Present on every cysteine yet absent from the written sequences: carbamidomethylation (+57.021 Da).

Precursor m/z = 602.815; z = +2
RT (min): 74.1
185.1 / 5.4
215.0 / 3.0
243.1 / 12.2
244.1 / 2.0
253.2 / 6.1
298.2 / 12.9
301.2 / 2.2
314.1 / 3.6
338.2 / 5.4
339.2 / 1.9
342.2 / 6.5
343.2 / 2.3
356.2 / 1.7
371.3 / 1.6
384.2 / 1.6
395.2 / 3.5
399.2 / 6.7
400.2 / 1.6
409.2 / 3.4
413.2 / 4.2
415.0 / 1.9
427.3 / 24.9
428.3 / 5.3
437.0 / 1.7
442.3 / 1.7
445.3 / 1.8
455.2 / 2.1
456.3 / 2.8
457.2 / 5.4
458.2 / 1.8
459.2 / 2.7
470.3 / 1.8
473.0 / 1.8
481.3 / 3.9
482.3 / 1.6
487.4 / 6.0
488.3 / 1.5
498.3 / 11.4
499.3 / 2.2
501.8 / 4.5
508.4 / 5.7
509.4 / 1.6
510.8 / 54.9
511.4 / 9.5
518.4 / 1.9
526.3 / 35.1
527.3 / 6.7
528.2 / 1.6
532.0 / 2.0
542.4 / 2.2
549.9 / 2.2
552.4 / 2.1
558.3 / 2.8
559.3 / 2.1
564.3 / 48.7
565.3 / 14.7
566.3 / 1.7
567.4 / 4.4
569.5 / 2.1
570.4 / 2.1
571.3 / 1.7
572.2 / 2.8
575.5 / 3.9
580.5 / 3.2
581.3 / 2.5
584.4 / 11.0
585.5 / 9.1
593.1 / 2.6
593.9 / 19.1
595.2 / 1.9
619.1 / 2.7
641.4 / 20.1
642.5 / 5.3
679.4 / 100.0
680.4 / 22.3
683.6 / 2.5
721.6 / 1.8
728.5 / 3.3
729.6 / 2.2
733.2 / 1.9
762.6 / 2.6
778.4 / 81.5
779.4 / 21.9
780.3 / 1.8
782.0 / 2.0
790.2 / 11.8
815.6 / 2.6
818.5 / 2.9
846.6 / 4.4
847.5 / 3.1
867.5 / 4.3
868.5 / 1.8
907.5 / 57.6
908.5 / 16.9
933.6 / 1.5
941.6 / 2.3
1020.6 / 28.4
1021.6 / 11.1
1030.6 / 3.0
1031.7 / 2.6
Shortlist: {"ALLEVDPEYR": "very strong"}
Modified residues: none
Chemical formula: C54H85N13O18
Explained intensity: 74%
Protein: Small ribosomal subunit protein uS9 (rpsI, A0A7V9ZAD0)
Precursor neutral mass: 1203.615 Da
Interpreted peaks: y5 (679.4); y6 (778.4); y7 (907.5); y8^2 (510.8); y4 (564.3); b5 (526.3); y8 (1020.6); b4 (427.3); y5 M+1 (680.4); y6 M+1 (779.4); b6 (641.4); precursor-18^2 (593.9); y7 M+1 (908.5); y4 M+1 (565.3); b3 (298.2); a5 (498.3); y8 M+1 (1021.6); b5 M+1 (527.3); a4 (399.2); b5-18 (508.4); y2 (338.2); b2 (185.1); b4 M+1 (428.3); b6 M+1 (642.5); b8 (867.5); b4-18 (409.2); b9 (1030.6); b8 M+1 (868.5); b5-18 M+1 (509.4)

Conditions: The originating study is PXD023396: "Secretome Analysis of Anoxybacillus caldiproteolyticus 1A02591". The sample was sourced from Thermaerobacillus caldiproteolyticus. Sample conditions: strain: 1A02591; material: culture supernatant (secretome); medium: casein medium (0.3% casein, 0.2% yeast extract, artificial seawater, pH 7.5); time: 12 h growth at 55°C; extract: TCA/acetone precipitated proteins, trypsin digest; genome: JAEILW000000000. The protein sample was treated with trypsin for digestion. Fragmentation: CID; instrument: LTQ Orbitrap Elite. Low-resolution MS/MS; allow 0.5 m/z on fragment masses.